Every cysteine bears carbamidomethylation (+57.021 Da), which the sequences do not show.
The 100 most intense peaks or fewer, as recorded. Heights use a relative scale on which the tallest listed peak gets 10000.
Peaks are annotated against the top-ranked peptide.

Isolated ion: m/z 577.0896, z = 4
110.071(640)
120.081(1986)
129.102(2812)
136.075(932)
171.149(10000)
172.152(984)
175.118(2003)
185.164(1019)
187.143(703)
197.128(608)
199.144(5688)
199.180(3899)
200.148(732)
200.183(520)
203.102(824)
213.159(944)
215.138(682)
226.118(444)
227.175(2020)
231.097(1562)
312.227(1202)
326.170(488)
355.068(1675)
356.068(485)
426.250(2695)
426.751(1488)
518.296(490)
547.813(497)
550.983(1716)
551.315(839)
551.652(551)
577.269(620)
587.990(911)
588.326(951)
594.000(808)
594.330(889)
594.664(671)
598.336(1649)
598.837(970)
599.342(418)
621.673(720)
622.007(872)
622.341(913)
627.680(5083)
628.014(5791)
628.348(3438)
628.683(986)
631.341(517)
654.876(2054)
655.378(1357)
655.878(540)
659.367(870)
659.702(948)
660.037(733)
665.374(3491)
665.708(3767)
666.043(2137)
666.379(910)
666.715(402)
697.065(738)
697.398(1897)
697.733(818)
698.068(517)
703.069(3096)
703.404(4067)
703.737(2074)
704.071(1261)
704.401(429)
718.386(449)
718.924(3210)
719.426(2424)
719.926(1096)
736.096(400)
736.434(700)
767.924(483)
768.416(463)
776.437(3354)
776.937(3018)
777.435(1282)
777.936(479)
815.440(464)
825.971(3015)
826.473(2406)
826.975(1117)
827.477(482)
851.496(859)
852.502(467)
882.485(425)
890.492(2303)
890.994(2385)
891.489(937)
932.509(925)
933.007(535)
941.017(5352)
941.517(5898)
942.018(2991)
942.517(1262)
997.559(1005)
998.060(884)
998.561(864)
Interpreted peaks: 175.118 = y1 +R, 851.496 = y7, 426.250 = y7^2, 547.813 = y9^2 +KD, 598.336 = y10^2 +T, 654.876 = y11^2 +L, 718.924 = y12^2 +K, 776.437 = y13^2 +D, 825.971 = y14^2 +V, 550.983 = y14^3, 890.492 = y15^2 +E, 594.000 = y15^3, 941.017 = y16^2 +T, 627.680 = y16^3, 997.559 = y17^2 +L, 665.374 = y17^3, 703.069 = y18^3 +L, 736.096 = y19^3 +V, 199.144 = b2 +VV, 312.227 = b3 +L, 767.924 = y13-NH3^2, 932.509 = y16-NH3^2, 171.149 = a2, 185.164 = VL-CO internal, 187.143 = LT-CO internal, 197.128 = LT-H2O internal, 199.180 = LL-CO internal, 203.102 = TE-CO internal, 213.159 = VL internal, 215.138 = LT internal, 227.175 = LL internal, 231.097 = TE internal, 110.071 = immonium H, 172.152 = a2 isotope, 200.148 = b2 isotope, 200.183 = LL-CO internal isotope, 426.751 = y7^2 isotope, 551.315 = y14^3 isotope, 551.652 = y14^3 2nd isotope, 594.330 = y15^3 isotope, 594.664 = y15^3 2nd isotope, 598.837 = y10^2 isotope, 599.342 = y10^2 2nd isotope, 628.014 = y16^3 isotope, 628.348 = y16^3 2nd isotope, 628.683 = y16^3 3rd isotope, 655.378 = y11^2 isotope, 655.878 = y11^2 2nd isotope, 665.708 = y17^3 isotope, 666.043 = y17^3 2nd isotope, 666.379 = y17^3 3rd isotope, 703.404 = y18^3 isotope, 703.737 = y18^3 2nd isotope, 704.071 = y18^3 3rd isotope, 719.426 = y12^2 isotope, 719.926 = y12^2 2nd isotope, 736.434 = y19^3 isotope, 776.937 = y13^2 isotope, 777.435 = y13^2 2nd isotope, 777.936 = y13^2 3rd isotope, 826.473 = y14^2 isotope, 826.975 = y14^2 2nd isotope, 827.477 = y14^2 3rd isotope, 852.502 = y7 isotope, 890.994 = y15^2 isotope, 891.489 = y15^2 2nd isotope, 933.007 = y16-NH3^2 isotope, 941.517 = y16^2 isotope, 942.018 = y16^2 2nd isotope, 942.517 = y16^2 3rd isotope, 998.060 = y17^2 isotope, 998.561 = y17^2 2nd isotope
ID: VVLLTEVDKLTKDAQHALRR, probability 0.99
Chemical formula: C101H177N31O30
Theoretical neutral mass: 2304.3278 Da
Share of listed intensity explained: 85%
Backbone bonds with an ion: 13 of 19
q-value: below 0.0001
Organism: Homo sapiens
Observed mass: 2304.329 Da
Residues the ladder does not order: K12-D13, A14-R19

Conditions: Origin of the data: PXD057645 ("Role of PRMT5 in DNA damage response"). Biological source: Homo sapiens. Protease used: trypsin. Fragmentation was carried out by HCD, with Orbitrap Exploris 240 as the instrument.